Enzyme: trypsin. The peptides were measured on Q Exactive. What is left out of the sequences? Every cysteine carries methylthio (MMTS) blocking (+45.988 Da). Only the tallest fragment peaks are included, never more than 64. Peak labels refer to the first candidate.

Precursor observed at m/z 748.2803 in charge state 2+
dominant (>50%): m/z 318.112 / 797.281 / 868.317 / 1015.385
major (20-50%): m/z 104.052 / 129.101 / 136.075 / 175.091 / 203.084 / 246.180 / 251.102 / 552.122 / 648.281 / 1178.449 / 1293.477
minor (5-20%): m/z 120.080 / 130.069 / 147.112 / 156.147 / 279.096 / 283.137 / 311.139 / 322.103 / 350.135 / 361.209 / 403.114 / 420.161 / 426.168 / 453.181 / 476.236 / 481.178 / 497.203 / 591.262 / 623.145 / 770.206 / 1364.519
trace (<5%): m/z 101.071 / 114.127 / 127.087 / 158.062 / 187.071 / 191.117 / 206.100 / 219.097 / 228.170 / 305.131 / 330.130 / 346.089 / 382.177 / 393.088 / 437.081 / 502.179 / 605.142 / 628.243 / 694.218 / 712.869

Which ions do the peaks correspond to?
ion	m/z
y1 +K	147.11
y2 +V	246.18
y3 +D	361.21
y4 +D	476.24
y5 +D	591.26
y6 +G	648.28
y7 +C	797.28
y8 +A	868.32
y9 +F	1015.39
y10 +Y	1178.45
y11 +D	1293.48
y12 +A	1364.52
b2 +MA	203.08
b3 +D	318.11
b4 +Y	481.18
b5 +F	628.24
y1-H2O	129.10
y2-H2O	228.17
a2	175.09
a4	453.18
internal AD	187.07
internal DY-CO	251.10
internal DY	279.10
internal YF	311.14
internal DDV	330.13
internal DDD	346.09
internal ADY	350.14
internal YFA	382.18
internal ACGD	393.09
internal DYF	426.17
internal CGDD	437.08
internal ADYF	497.20
Imm-M	104.05
Imm-F	120.08
Imm-Y	136.08

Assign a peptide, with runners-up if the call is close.
MADYFACGDDDVK, probability 99%

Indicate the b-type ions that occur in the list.
b2, b3, b4 and b5.